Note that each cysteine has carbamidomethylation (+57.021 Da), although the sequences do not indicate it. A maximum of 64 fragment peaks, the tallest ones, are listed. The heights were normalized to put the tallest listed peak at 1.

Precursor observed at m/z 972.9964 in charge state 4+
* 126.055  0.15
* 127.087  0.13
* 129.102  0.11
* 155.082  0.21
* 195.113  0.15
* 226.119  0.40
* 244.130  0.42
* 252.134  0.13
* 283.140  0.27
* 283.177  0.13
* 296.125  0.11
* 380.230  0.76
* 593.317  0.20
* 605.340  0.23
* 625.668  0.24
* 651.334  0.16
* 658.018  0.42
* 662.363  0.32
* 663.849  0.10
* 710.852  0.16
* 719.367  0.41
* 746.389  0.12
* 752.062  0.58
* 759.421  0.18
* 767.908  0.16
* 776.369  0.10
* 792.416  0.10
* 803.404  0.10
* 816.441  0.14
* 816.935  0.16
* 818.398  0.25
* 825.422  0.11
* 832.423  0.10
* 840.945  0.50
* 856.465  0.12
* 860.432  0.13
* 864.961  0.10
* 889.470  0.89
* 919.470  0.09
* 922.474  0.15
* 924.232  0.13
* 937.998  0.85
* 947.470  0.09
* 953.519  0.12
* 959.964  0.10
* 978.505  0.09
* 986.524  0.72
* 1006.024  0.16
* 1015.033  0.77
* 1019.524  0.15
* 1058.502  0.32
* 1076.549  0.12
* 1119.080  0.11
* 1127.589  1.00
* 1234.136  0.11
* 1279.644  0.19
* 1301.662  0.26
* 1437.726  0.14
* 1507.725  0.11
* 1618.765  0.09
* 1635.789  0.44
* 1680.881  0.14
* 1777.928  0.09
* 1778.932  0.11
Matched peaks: {"y1-H2O": 129.10, "internal PPG": 252.13, "internal PGQ": 283.14, "internal PKG": 283.18, "internal PKGP": 380.23, "internal PPGQPK": 605.34, "y13^2": 651.33, "y23^3": 752.06, "b16^2": 818.40, "y17-NH3^2": 832.42, "y18^2": 889.47, "b18-NH3^2": 922.47, "y20^2": 986.52, "y21^2": 1015.03, "y11": 1076.55, "y23-NH3^2": 1119.08, "y23^2": 1127.59, "y13": 1301.66, "b15": 1507.73, "b16-NH3": 1618.77, "b16": 1635.79, "y18": 1777.93, "y18 M+1": 1778.93}
Best hit: (ac)-PPPGQPRNGGQQPPGQPKGPPPPPGQPQNGGQPPPGQPK 0.60; else another sequence or form 0.40
Measured neutral mass: 3887.956 Da

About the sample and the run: Sample origin: Homo sapiens. Sample details: material: stimulated saliva; extract: LysC and trypsin digest; method: nano-LC C18 reversed phase, Q Exactive HF, top12 DDA HCD. The technique used to fragment the peptides was HCD.